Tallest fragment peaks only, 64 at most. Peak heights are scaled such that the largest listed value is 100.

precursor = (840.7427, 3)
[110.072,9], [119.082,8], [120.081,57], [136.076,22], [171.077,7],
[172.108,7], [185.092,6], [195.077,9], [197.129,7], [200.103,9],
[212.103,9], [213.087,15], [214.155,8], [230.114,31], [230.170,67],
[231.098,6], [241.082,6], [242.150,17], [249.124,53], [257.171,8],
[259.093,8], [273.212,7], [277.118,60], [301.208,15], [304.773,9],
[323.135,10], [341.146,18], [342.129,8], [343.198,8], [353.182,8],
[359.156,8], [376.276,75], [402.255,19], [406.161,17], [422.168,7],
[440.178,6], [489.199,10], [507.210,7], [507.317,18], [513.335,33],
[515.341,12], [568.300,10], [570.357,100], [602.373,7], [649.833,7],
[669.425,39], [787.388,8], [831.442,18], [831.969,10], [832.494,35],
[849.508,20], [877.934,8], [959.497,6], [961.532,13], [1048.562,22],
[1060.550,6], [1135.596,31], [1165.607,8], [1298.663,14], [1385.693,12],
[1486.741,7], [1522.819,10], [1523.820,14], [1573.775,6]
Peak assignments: y1 +K(+229.16) = 376.276 | y2 +H = 513.335 | y2++ = 257.171 | y3 +G = 570.357 | y4 +V = 669.425 | y5 +Y = 832.494 | y6 +E = 961.532 | y7 +S = 1048.562 | y8 +S = 1135.596 | y8++ = 568.300 | y9 +Y = 1298.663 | y9++ = 649.833 | y10 +S = 1385.693 | y11 +T = 1486.741 | y12 +S = 1573.775 | y12++ = 787.388 | b2 +FE = 277.118 | b3 +E = 406.161 | b4 +T = 507.210 | y14-H2O++ = 877.934 | b4-H2O = 489.199 | a2 = 249.124 | internal QA-CO = 172.108 | internal QA = 200.103 | internal TQ-H2O = 212.103 | internal ET-H2O = 213.087 | internal QI-CO = 214.155 | internal TQ = 230.114 | internal ET = 231.098 | internal EE-H2O = 241.082 | internal QI = 242.150 | internal EE = 259.093 | internal ETQ-H2O = 341.146 | internal TQI = 343.198 | internal ETQ = 359.156 | immonium H = 110.072 | immonium F = 120.081 | immonium Y = 136.076 | whole tag = 230.170
Best candidate: FEETQIQASTSYSSEYVGHK(+229.16)
Match probability: 99%
Formula: C108[13C]4H167N26[15N]O39 | Intensity explained: 78% | Bonds covered: 15 of 19 | Source protein: Myohemerythrin (A0A411F675)

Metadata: Origin (species): Platynereis dumerilii. Recorded for this sample: material: head; time: immature; mixed in run: new moon and free-running full moon, immature heads. Peptides were produced with trypsin as the protease. Acquisition: HCD on Q Exactive.